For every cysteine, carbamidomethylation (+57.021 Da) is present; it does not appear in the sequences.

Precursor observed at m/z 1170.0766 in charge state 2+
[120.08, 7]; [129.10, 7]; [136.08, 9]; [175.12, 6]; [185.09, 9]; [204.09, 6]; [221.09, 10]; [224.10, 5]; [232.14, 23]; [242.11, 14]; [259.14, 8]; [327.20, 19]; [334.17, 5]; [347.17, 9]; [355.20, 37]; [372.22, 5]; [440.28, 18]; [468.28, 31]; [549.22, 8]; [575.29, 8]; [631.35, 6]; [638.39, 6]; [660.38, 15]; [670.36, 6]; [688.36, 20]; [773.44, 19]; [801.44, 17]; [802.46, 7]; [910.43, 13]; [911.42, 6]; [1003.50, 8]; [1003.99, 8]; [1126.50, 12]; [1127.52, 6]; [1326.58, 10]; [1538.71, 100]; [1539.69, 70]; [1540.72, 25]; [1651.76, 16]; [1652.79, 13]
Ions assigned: 1538.71: y14 | 355.20: int. GLPS | 468.28: int. PSGLL | 232.14: y2 | 688.36: b7 | 801.44: b8 | 1651.76: y15 | 242.11: int. PSG | 910.43: y8 | 1126.50: y10 | 221.09: b2 | 347.17: y3 | 136.08: imm. Y | 185.09: int. PS | 549.22: y5 | 1003.50: y19^2 | 575.29: b6 | 120.08: imm. F | 175.12: y1 | 670.36: b7-H2O | 224.10: int. PSG-H2O | 334.17: b3
Putative peptide: YGLPSGLLPDTVTDFTLSDDGR
Chance of being right: 99%
Mods: none | Chemical formula: C103H159N25O37 | Bonds covered: 11 of 21 | Observed mass: 2338.139 Da | Residues whose order the peaks leave open: Y1-G2, P4-G6, P9-V12, T13-D14, F15-L17, S18-D19

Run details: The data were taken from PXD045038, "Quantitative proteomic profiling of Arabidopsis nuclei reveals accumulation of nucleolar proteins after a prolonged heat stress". Source organism: Arabidopsis thaliana. Conditions of this sample: strain: Col-0; material: seedling nuclei; time: 15-day-old seedlings; medium: MS medium with 1% sucrose; extract: nuclear protein extract. Digestion enzyme: trypsin. Instrument for these spectra: Q Exactive Plus.